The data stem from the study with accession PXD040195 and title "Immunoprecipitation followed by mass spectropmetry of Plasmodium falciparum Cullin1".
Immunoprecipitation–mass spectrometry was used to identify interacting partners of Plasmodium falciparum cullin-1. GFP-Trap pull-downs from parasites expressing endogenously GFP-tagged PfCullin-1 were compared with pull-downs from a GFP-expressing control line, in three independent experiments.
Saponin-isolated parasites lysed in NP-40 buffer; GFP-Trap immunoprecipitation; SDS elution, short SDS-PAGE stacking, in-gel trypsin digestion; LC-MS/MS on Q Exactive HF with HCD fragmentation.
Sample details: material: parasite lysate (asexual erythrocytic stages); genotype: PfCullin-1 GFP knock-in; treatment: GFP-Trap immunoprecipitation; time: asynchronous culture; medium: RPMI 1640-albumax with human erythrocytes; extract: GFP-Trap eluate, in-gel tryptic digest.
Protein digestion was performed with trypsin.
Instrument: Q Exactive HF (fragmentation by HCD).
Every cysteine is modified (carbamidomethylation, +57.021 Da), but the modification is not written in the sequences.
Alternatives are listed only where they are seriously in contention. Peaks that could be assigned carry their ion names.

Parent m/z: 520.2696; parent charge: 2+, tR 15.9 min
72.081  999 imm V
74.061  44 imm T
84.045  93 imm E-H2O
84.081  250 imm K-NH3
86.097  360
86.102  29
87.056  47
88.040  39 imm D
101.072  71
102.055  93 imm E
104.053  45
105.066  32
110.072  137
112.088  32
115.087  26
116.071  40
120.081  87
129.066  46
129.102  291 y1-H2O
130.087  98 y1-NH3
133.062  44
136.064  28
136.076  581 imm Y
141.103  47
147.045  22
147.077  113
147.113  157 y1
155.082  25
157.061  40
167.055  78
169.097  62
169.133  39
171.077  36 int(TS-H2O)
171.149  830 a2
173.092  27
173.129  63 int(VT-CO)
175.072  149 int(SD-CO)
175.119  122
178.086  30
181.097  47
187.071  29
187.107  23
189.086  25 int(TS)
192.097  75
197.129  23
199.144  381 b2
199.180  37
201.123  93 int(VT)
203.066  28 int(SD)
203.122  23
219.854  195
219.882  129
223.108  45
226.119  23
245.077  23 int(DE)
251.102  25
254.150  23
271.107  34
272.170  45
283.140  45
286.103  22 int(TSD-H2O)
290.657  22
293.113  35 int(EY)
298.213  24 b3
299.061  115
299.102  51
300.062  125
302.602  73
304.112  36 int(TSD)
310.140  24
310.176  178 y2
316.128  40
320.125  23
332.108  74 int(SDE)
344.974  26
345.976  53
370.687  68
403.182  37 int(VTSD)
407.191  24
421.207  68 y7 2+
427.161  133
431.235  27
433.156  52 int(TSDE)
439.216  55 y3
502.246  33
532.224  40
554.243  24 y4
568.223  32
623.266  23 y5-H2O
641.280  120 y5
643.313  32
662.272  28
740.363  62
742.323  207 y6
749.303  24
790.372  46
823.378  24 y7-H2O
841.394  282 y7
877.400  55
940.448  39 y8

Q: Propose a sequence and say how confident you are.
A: VVVTSDEYK (prob. 0.99)

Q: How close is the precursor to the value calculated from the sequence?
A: With a calculated m/z of 520.2689, the error comes to +1.3 ppm.

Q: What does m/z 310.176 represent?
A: At m/z 310.176 the ion is y2, which denotes the last 2 residues (YK), charge 1+.

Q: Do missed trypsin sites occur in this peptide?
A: None present.

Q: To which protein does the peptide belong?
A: Large ribosomal subunit protein eL22 (PF3D7_0821700, Q8IB51), residues 81 to 89.